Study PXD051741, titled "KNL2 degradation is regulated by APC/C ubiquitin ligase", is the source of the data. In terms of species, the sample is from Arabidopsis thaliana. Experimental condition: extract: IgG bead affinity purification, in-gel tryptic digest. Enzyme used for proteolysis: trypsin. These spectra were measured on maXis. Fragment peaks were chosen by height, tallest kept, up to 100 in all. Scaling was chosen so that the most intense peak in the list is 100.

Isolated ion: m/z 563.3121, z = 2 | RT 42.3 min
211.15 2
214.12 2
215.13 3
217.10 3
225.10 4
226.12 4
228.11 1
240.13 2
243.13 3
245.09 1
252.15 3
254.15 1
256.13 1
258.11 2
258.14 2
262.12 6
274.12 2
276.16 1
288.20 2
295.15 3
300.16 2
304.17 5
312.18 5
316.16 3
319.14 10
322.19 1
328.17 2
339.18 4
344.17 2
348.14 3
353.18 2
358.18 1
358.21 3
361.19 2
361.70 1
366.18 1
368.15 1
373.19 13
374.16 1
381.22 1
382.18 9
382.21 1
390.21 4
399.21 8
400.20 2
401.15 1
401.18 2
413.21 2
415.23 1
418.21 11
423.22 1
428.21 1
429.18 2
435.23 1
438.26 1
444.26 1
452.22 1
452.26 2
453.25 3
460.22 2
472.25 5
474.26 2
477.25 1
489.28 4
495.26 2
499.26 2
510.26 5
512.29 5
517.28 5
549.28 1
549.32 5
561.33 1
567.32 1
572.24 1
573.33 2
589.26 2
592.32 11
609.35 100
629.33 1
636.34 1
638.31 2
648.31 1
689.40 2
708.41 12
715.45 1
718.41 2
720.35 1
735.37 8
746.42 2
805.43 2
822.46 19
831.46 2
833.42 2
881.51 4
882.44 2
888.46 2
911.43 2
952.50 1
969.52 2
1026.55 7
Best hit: VGFNVPISHR [very strong]
Calculated monoisotopic mass: 1124.6091 Da
Error: +0.5 ppm
Neutral mass: 1124.610 Da
Peptide ends: one end was not made by the enzyme
Marked peaks: 225.10 int(SH); 262.12 int(FN); 295.15 y2-NH3; 312.18 y2; 319.14 int(GFN); 361.19 int(FNV); 382.18 y3-NH3; 390.21 a4; 399.21 y3; 400.20 b4-H2O; 401.18 b4-NH3; 418.21 b4; 435.23 int(PISH); 489.28 a5; 495.26 y4-NH3; 499.26 b5-H2O; 512.29 y4; 517.28 b5; 592.32 y5-NH3; 609.35 y5; 708.41 y6; 805.43 y7-NH3; 822.46 y7; 952.50 y8-NH3; 969.52 y8; 1026.55 y9